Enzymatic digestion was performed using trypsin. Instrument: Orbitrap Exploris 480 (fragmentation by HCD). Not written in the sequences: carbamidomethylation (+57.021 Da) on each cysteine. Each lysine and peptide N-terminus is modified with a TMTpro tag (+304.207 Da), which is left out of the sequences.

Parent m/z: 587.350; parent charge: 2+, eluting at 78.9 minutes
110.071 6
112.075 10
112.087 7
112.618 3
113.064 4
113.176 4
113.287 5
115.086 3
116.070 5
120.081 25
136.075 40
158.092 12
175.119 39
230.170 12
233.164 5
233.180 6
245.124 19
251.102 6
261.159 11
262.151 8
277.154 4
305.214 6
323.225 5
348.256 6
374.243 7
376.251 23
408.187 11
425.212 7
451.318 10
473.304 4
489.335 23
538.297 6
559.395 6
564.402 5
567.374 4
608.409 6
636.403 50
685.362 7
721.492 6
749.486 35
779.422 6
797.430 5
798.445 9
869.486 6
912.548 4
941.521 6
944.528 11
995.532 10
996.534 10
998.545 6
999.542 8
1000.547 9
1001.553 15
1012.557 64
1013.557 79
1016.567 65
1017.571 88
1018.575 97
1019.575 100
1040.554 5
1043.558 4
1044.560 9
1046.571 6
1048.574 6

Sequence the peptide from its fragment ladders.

Taking the precursor at m/z 587.350 with its charge of 2+, we get a neutral mass of 1172.685 Da.

y series, read from the C-terminus, starting from water plus a proton (19.018):
y1 175.119: +156.101 = R
y2 262.151: +87.032 = S
y3 425.212: +163.061 = Y
y4 538.297: +113.085 = L/I
y5 685.362: +147.065 = F
y6 798.445: +113.083 = L/I
MH+ minus the last y ion: 375.25 = A with the terminal +304.21

b series, read from the N-terminus, beginning at a proton (1.007):
b1 376.251: +375.244 = A with the terminal +304.21
b2 489.335: +113.084 = L/I
b3 636.403: +147.068 = F
b4 749.486: +113.083 = L/I
b5 912.548: +163.062 = Y
Delta mass, final b ion to full peptide (MH+ minus water): 243.13 = perhaps R + S (order unknown)

The peptide that matches is ALFLYSR, with a calculated mass of 1172.688 Da. These steps cannot tell L from I.

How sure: confident
Annotated peaks:
112.09: imm. R-NH3
120.08: imm. F
136.08: imm. Y
158.09: y1-NH3+
175.12: y1+
245.12: y2-NH3+
262.15: y2+
305.21: cleaved tag
348.26: a1+
374.24: internal LFL
376.25: b1+
408.19: y3-NH3+
425.21: y3+
489.34: b2+
538.30: y4+
608.41: a3+
636.40: b3+
685.36: y5+
721.49: a4+
749.49: b4+
798.45: y6+
912.55: b5+